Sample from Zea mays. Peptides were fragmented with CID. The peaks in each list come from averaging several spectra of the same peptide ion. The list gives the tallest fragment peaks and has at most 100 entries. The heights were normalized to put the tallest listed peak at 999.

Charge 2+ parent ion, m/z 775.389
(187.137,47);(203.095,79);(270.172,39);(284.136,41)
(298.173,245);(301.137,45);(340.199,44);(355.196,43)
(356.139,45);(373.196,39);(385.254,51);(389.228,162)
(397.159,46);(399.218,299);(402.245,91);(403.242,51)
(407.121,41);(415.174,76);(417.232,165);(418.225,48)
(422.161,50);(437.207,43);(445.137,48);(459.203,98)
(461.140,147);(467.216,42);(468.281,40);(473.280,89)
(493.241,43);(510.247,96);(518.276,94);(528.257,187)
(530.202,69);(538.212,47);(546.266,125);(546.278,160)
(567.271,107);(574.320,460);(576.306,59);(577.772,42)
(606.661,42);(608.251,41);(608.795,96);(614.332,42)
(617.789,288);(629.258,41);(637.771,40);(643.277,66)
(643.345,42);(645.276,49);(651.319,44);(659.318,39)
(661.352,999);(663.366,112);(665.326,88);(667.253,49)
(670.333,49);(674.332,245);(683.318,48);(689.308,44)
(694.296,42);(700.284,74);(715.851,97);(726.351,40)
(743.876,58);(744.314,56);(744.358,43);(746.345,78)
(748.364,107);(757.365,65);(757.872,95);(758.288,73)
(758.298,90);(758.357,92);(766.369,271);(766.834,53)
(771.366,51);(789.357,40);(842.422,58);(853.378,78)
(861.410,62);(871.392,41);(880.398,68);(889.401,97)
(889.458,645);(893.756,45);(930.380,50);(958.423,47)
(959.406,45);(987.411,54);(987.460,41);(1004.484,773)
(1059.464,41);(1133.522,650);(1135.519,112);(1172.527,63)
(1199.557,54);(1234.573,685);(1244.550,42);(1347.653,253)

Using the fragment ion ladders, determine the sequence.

For the precursor at m/z 775.389 in charge state 2+, the neutral mass is 1548.763 Da.

y series (read from the C-terminus; start 19.018, water plus a proton):
y 402.245: +383.227 = a gap of unknown composition
y 473.280: +71.035 = A
y 574.320: +101.040 = T
y 661.352: +87.032 = S
y 889.458: +228.106 = a gap (could be D + L/I, or E + V, or M + P, in either order)
y 1004.484: +115.026 = D
y 1133.522: +129.038 = E
y 1234.573: +101.051 = T
y 1347.653: +113.080 = L/I
From the last y ion up to MH+: 202.12 = a gap of unknown composition

For the b series, read from the N-terminus and start from a proton (1.007):
b2 203.095: +202.088 = a gap (could be A + M, or C + V, or T + T, in either order)
b4 417.232: +214.137 = a gap (could be L/I + T, in either order)
b5 546.266: +129.034 = E
b 889.401: +343.135 = a gap of unknown composition

Combined: [202.088]LTED[228.106]STA[383.227]. These steps give only the mass of each gap. L stands for leucine or isoleucine, which have the same mass.

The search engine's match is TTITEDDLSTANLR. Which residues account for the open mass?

Gap 202.088 -> TT (202.095)
Gap 228.106 -> DL (228.111)
Gap 383.227 -> NLR (383.228)
Peptide mass: 1548.763 Da (calculated).

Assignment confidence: very high
Explained peaks: 402.245 -> y3, 473.280 -> y4, 574.320 -> y5, 661.352 -> y6, 889.458 -> y8, 1004.484 -> y9, 1133.522 -> y10, 567.271 -> y10 2+, 1234.573 -> y11, 617.789 -> y11 2+, 1347.653 -> y12, 674.332 -> y12 2+, 203.095 -> b2, 417.232 -> b4, 546.266 -> b5, 889.401 -> b8, 643.345 -> y6-H2O, 987.460 -> y9-NH3, 665.326 -> y12-H2O 2+, 715.851 -> y13-H2O 2+, 298.173 -> b3-H2O, 399.218 -> b4-H2O, 528.257 -> b5-H2O, 643.277 -> b6-H2O, 758.298 -> b7-H2O, 871.392 -> b8-H2O, 958.423 -> b9-H2O, 1059.464 -> b10-H2O, 1244.550 -> b12-H2O, 389.228 -> a4, 518.276 -> a5, 861.410 -> a8, 766.369 -> precursor-H2O 2+, 373.196 -> internal LSTA, 459.203 -> internal ITED, 461.140 -> internal TEDD, 403.242 -> y3 13C